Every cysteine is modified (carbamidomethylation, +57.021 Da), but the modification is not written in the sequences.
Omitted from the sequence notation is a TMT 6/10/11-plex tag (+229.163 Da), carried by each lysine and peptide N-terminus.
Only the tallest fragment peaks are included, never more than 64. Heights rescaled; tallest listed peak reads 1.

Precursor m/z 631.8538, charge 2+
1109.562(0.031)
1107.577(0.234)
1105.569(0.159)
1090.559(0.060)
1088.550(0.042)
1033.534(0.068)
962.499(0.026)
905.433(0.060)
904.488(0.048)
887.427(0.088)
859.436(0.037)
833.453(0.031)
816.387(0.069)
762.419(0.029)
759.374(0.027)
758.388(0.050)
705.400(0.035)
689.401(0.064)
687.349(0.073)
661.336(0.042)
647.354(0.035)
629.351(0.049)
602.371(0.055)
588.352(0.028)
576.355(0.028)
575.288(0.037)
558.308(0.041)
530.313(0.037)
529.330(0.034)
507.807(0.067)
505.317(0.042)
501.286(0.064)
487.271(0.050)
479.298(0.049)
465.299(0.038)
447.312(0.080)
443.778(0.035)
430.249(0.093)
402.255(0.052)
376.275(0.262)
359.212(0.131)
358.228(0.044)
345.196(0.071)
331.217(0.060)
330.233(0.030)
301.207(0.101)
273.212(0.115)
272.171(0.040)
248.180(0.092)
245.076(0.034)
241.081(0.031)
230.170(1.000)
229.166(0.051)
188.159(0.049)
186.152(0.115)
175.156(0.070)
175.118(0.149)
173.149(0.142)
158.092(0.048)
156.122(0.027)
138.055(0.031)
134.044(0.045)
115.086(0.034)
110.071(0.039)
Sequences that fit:
1. QEAEEAK, 75%
2. another sequence or form, 25%
Fragment annotation: cleaved tag 230.170, y1 376.275, b6 887.427, y2 447.312, b4 687.349, b5 816.387, b2 487.271, b1 358.228, b3 558.308, a6 859.436, a3 530.313, y4 705.400, a1 330.233, y3 576.355

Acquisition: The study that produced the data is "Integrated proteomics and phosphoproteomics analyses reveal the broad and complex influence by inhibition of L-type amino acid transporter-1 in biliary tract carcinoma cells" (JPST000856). Origin (species): Homo sapiens. The sample: strain: HuCCT1; material: biliary tract cancer cells; extract: whole proteome. Enzyme used for proteolysis: trypsin. Instrument for these spectra: Q Exactive.